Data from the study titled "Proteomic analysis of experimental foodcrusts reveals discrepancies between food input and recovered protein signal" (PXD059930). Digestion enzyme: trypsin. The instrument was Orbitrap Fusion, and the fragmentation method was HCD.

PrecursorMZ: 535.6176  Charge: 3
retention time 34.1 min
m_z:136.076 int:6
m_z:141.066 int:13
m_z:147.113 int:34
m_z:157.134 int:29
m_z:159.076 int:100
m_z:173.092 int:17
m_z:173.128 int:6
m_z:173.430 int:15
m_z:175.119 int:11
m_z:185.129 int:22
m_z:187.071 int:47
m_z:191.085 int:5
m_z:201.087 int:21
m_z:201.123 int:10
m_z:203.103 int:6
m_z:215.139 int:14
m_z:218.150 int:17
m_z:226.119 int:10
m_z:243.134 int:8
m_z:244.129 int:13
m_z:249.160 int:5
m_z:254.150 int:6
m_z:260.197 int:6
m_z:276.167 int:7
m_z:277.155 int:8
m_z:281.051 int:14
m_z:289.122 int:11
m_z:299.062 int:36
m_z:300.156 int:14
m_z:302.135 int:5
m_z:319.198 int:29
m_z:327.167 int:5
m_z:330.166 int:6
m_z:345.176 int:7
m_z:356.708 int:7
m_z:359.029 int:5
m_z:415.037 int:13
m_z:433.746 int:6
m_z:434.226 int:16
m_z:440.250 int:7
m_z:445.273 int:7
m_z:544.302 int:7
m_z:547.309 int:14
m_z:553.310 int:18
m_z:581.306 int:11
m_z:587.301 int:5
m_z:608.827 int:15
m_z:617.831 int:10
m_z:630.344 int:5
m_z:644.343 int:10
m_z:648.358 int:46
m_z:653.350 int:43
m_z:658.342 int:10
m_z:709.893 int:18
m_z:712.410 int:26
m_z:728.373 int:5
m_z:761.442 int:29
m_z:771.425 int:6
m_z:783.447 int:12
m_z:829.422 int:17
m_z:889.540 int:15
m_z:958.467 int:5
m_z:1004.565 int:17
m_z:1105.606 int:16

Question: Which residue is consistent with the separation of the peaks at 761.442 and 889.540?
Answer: Between the peaks lies a gap of 128.098, matching lysine (K), for which the residue mass is 128.095.

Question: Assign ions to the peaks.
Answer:
y(1) +K 147.113
y(2) +A 218.150
y(3) +T 319.198
y(4) +D 434.226
y(5) +L 547.309
y(6) +T 648.358
y(7) +I 761.442
y(8) +K 889.540
y(8)^2 445.273
y(9) +D 1004.565
y(10) +T 1105.606
y(10)^2 553.310
y(11)^2 +E 617.831
y(12)^2 +A 653.350
y(13)^2 +L 709.893
b(2) +DA 187.071
b(3) +L 300.156
y(2)-NH3 201.123
y(6)-H2O 630.344
y(10)-H2O^2 544.302
y(11)-H2O^2 608.827
y(12)-H2O^2 644.343
a(2) 159.076
internal-AL-CO 157.134
internal-TA 173.092
internal-AL 185.129
internal-AE 201.087
internal-IT 215.139
internal-DK 244.129
internal-AET 302.135
internal-TDK-H2O 327.167
internal-TLD 330.166
internal-TDK 345.176

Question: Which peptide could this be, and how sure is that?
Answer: DALAETDKITLDTAK
Match probability: 0.99
Alternative assignments: n/a

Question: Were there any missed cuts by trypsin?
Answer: 1 missed, following K8.

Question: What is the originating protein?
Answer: V-type proton ATPase catalytic subunit A (Q39442, Beta vulgaris), residues 502 to 516.

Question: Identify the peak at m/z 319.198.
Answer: The ion at m/z 319.198 is y(3), corresponding to the last 3 residues (TAK), charge 1+.